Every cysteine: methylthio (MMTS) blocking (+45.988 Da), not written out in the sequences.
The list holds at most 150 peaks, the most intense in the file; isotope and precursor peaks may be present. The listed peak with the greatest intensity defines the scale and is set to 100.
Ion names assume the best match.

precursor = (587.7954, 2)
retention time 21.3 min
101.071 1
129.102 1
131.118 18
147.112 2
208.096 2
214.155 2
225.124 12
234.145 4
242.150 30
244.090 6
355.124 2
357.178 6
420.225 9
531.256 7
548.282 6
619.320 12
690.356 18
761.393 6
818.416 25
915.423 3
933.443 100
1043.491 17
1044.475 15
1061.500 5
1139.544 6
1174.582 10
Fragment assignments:
101.071	immonium Q
129.102	y1-H2O
147.112	y1
214.155	a2
225.124	b2-NH3
234.145	y2
242.150	b2
357.178	b3
420.225	y3
531.256	y10++
548.282	y4
619.320	y5
690.356	y6
761.393	y7
818.416	y8
915.423	y9-H2O
933.443	y9
1043.491	y10-H2O
1044.475	y10-NH3
1061.500	y10
1174.582	prec
Best match: LQDGAAAQWSK [0.99]
PTMs: none | Formula: C51H79N15O17 | Calculated monoisotopic mass: 1173.5778 Da | Mass error: -1.4 ppm | Matched intensity: 89% | Bonds covered: 10 of 10 | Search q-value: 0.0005 | Protein match: Vitellogenin (EOD39_12989, A0A662YPP2) | Residues whose order the peaks leave open: none

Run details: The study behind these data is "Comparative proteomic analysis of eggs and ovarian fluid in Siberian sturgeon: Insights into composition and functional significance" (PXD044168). Sampled organism(s): Acipenser baerii. Digest: trypsin. For these measurements the instrument was Orbitrap Exploris 480.